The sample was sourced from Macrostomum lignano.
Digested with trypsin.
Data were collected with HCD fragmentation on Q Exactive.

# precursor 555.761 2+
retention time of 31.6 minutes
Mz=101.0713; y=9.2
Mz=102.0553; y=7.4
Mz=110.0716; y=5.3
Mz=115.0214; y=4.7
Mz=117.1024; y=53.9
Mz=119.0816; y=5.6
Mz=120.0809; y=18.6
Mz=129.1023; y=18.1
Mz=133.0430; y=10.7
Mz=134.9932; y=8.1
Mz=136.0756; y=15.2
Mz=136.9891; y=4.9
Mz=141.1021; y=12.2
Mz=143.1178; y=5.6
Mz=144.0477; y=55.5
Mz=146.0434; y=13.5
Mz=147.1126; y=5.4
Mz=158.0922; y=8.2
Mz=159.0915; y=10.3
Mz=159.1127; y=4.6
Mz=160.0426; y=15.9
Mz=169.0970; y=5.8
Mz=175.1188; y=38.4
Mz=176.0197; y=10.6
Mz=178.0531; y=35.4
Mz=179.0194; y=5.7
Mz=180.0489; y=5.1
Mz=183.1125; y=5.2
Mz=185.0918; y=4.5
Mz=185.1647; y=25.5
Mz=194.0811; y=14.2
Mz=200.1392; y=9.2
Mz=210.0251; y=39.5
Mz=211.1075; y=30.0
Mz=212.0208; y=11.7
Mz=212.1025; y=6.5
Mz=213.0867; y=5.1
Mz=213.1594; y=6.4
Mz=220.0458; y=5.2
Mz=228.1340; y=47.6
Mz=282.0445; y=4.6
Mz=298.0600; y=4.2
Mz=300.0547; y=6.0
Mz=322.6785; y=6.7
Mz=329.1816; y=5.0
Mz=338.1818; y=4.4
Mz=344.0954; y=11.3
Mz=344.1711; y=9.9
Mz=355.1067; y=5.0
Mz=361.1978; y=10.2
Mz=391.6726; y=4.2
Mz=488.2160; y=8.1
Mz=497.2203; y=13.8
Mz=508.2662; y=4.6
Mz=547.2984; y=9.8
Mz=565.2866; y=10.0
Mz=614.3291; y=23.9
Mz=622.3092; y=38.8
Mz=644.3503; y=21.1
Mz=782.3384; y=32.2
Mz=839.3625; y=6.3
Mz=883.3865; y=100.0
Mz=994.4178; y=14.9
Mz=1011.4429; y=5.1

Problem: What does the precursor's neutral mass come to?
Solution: The m/z less the proton mass (1.00728), all multiplied by 2, is 1109.507 Da.

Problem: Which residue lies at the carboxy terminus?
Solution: That is arginine (R).

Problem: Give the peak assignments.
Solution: imm Q at 101.0713 | imm F at 120.0809 | imm C(cam) at 133.0430 | y1-NH3 at 158.0922 | imm W at 159.0915 | y1 at 175.1188 | a2 at 200.1392 | b2-NH3 at 211.1075 | b2 at 228.1340 | b3 at 329.1816 | y2-NH3 at 344.1711 | y2 at 361.1978 | y6++ at 391.6726 | y8-H2O++ at 497.2203 | y3 at 508.2662 | y4 at 565.2866 | y5 at 622.3092 | y6 at 782.3384 | y7 at 883.3865 | y8-NH3 at 994.4178 | y8 at 1011.4429

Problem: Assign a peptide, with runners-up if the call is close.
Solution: VQTC[Carbamidomethyl]GGFWR (99%)